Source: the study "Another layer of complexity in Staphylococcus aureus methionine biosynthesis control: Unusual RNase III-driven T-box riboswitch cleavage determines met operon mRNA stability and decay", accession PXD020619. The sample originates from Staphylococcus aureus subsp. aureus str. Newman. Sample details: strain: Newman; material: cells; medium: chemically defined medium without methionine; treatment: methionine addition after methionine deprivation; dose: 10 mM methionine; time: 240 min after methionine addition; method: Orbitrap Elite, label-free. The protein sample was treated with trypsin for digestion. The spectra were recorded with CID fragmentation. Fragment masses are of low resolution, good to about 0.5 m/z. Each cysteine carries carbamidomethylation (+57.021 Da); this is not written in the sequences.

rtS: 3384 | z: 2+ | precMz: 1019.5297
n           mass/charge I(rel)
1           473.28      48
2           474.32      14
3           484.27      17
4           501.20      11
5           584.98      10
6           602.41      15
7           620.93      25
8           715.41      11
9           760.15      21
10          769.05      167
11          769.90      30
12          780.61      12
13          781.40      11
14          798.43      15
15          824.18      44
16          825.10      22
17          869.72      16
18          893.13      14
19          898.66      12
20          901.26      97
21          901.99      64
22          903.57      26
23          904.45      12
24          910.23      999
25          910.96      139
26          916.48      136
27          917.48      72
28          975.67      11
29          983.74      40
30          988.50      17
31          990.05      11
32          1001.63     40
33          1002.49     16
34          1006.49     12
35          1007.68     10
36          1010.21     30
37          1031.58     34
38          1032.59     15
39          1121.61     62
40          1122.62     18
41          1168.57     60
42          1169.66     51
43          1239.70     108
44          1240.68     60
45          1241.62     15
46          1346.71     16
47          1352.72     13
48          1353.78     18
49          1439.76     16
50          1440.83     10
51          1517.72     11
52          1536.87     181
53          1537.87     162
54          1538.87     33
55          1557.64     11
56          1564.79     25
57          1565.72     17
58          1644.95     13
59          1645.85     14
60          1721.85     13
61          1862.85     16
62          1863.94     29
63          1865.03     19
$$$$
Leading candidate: AFPGQPSIAHDSNIEGLKR selected as M+1 - very likely
Modified residues: none | Elemental formula: C89H141N27O28 | Monoisotopic mass: 2036.0439 Da | Bonds covered: 9 of 18 | Stretches of unproven order: P3-Q5, P6-I8, S12-I14, G16-R19
Marked peaks: 602.41: y5, 916.48: y8, 1031.58: y9, 1168.57: y10, 1239.70: y11, 1536.87: y14, 769.05: y14++, 910.23: y17++, 983.74: y18++, 1006.49: b10, 1121.61: b11, 1564.79: b15, 760.15: y14-H2O++, 824.18: y15-H2O++, 901.26: y17-H2O++, 1010.21: precursor-H2O++, 917.48: y8 isotope, 1032.59: y9 isotope, 1122.62: b11 isotope, 1169.66: y10 isotope, 1240.68: y11 isotope, 1537.87: y14 isotope, 1565.72: b15 isotope